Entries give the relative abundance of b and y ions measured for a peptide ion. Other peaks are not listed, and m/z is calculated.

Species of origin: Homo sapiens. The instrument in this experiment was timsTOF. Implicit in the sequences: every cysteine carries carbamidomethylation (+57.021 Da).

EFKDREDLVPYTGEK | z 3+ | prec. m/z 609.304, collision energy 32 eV
277.1183 | 69 b2
434.2245 | 41 y4
460.7090 | 63 b7^2+
517.2511 | 67 b8^2+
520.2402 | 52 b4
597.2878 | 80 y5
676.3413 | 27 b5
694.3406 | 100 y6
775.3965 | 33 y13^2+

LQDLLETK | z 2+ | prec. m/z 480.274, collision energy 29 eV
242.1499 | 14 b2
357.1768 | 24 b3
377.2031 | 15 y3
470.2609 | 30 b4
490.2871 | 9 y4
603.3712 | 22 y5
712.3876 | 19 b6
718.3981 | 100 y6
846.4567 | 51 y7

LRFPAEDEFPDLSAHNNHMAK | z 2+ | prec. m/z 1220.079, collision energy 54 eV
486.2493 | 79 y4
829.4203 | 100 b7
958.4629 | 16 b8
1009.4632 | 30 y9
1317.6110 | 70 b11
1334.6270 | 84 y12

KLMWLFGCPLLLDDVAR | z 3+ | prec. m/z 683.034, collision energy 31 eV
344.6848 | 36 y6^2+
345.2245 | 28 y3
373.2268 | 25 b3
401.2269 | 29 y7^2+
460.2514 | 16 y4
506.2953 | 88 y9^2+
559.3061 | 43 b4
567.2853 | 13 b9^2+
575.2784 | 39 y5
623.8274 | 31 b10^2+
672.3901 | 52 b5
680.3694 | 37 b11^2+
688.3556 | 81 y12^2+
688.3624 | 100 y6
736.9114 | 28 b12^2+
801.4465 | 98 y7
819.4586 | 40 b6
876.4800 | 46 b7
914.5306 | 17 y8
1011.5833 | 39 y9
1036.5107 | 26 b8
1133.5635 | 38 b9
1246.6475 | 28 b10

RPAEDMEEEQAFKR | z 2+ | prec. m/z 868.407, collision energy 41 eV
254.1611 | 41 b2
454.2408 | 53 b4
521.3195 | 38 y4
569.2678 | 100 b5
649.3780 | 51 y5
700.3083 | 34 b6
778.4206 | 17 y6
829.3509 | 52 b7
907.4632 | 26 y7
958.3935 | 37 b8
1087.4360 | 20 b9
1167.5463 | 9 y9
1282.5732 | 16 y10
1286.5317 | 11 b11
1411.6158 | 10 y11
1433.6002 | 12 b12
1482.6530 | 9 y12
1561.6952 | 15 b13
1579.7057 | 25 y13

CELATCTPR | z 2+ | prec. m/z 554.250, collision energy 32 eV
272.1717 | 38 y2
290.0805 | 77 b2
373.2194 | 58 y3
403.1646 | 46 b3
474.2017 | 52 b4
533.2501 | 14 y4
634.2977 | 99 y5
705.3348 | 56 y6
818.4189 | 100 y7
947.4615 | 30 y8

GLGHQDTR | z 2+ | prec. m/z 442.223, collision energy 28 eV
276.1666 | 93 y2
365.1932 | 77 b4
391.1936 | 85 y3
519.2521 | 100 y4
608.2787 | 35 b6
656.3110 | 81 y5
709.3264 | 87 b7
713.3325 | 63 y6